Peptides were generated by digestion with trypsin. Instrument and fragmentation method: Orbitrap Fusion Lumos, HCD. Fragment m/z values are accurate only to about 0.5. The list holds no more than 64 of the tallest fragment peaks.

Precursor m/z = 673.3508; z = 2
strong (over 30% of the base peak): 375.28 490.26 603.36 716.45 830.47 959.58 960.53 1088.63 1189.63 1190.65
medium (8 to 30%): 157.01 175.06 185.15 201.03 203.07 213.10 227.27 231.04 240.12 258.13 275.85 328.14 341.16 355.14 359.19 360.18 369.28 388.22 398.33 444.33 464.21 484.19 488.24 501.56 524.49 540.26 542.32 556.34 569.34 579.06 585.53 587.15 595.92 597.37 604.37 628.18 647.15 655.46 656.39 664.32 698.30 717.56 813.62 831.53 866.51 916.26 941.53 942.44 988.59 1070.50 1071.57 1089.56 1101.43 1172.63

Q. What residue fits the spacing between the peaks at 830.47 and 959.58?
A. The gap equals 129.11 and corresponds to glutamate (E), which has a residue mass of 129.04.

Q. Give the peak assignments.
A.
| m/z | ion |
|---|---|
| 603.36 | y5 |
| 959.58 | y8 |
| 830.47 | y7 |
| 1189.63 | y10 |
| 960.53 | y8 iso1 |
| 490.26 | y4 |
| 1088.63 | y9 |
| 716.45 | y6 |
| 375.28 | y3 |
| 1190.65 | y10 iso1 |
| 1089.56 | y9 iso1 |
| 831.53 | y7 iso1 |
| 664.32 | precursor-H2O++ |
| 941.53 | y8-H2O |
| 604.37 | y5 iso1 |
| 175.06 | y1 |
| 258.13 | b3 |
| 488.24 | a5 |
| 1071.57 | y9-NH3 |
| 1172.63 | y10-NH3 |
| 942.44 | y8-H2O iso1 |
| 369.28 | b4-H2O |
| 240.12 | b3-H2O |
| 717.56 | y6 iso1 |
| 359.19 | a4 |

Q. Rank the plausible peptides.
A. GVTEENLLDTVR [99%]

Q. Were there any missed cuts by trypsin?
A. It has none.

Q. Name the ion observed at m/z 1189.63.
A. The ion y10 gives the peak at m/z 1189.63; it corresponds to the last 10 residues (TEENLLDTVR), charge 1+.

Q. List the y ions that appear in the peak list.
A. y1, y3, y4, y5, y6, y7, y8, y9 and y10.